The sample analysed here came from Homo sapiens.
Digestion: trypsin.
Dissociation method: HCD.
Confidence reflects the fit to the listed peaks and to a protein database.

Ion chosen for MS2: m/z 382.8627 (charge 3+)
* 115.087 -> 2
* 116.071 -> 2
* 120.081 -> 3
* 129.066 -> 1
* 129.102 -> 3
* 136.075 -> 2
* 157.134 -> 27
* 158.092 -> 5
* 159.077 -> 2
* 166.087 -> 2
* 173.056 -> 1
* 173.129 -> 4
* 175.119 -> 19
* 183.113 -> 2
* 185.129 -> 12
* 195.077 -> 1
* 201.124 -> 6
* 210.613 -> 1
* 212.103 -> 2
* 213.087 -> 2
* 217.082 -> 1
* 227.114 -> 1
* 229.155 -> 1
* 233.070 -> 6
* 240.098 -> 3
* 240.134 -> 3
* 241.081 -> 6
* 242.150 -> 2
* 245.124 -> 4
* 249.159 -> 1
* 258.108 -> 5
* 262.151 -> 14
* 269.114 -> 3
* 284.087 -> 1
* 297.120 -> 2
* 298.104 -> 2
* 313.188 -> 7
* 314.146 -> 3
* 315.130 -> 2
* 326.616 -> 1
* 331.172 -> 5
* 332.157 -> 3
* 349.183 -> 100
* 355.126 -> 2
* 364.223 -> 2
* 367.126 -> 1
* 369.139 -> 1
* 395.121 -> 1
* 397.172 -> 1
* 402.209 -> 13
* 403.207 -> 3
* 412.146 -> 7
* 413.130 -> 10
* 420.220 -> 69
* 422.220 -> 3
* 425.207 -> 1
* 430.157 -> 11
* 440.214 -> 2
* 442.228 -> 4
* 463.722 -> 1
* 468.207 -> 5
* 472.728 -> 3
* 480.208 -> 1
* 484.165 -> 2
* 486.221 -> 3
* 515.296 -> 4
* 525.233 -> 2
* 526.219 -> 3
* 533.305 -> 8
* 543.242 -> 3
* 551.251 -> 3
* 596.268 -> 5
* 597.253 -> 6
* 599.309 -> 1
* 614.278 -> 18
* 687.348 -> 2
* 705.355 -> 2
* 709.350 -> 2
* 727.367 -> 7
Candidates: {"ALQEGDLASSR": 0.99}
Theoretical neutral mass: 1145.5677 Da
Mass error: -1.2 ppm
Protein match: Exocyst complex component 1 (EXOC1, Q9NV70)
Residues: 289-299
Neutral mass: 1145.566 Da
Assigned peaks:
157.134 → a2
158.092 → y1-NH3
159.077 → int AS
173.056 → int GD
175.119 → y1
185.129 → b2
210.613 → y4^2
240.098 → int QE-H2O
242.150 → int LQ
245.124 → y2-NH3
258.108 → int QE
262.151 → y2
297.120 → int QEG-H2O
313.188 → b3
315.130 → int QEG
331.172 → y3-H2O
332.157 → y3-NH3
349.183 → y3
402.209 → y4-H2O
420.220 → y4
425.207 → b4-NH3
430.157 → int QEGD
442.228 → b4
472.728 → y9-H2O^2
515.296 → y5-H2O
533.305 → y5
596.268 → b6-H2O
597.253 → b6-NH3
614.278 → b6
687.348 → y7-H2O
705.355 → y7
709.350 → b7-H2O
727.367 → b7